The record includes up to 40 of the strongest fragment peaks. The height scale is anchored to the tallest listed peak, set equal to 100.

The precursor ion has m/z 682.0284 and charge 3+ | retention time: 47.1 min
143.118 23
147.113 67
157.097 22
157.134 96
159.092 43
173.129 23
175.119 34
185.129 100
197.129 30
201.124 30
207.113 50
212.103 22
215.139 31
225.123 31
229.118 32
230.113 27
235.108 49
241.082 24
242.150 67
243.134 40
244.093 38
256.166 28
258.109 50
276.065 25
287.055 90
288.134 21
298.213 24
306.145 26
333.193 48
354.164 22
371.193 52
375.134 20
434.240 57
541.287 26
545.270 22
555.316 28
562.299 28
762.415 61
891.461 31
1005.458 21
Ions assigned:
y1	147.113
y2	333.193
y3	434.240
y4	562.299
y6	762.415
y7	891.461
b2	185.129
b3	298.213
b5	555.316
y4-17	545.270
a2	157.134
IQE internal	371.193
Imm-W	159.092
Hits:
- ALIQELELDQESLQTWK, probability 99%
Mods: none | Residues whose order the peaks leave open: A1-L2, Q4-E5, L6-Q10, S12-L13

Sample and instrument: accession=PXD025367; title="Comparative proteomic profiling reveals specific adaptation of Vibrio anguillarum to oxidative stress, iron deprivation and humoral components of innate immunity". The sample was sourced from Vibrio anguillarum. The proteins had been digested by trypsin. Data were collected with HCD fragmentation on Q Exactive.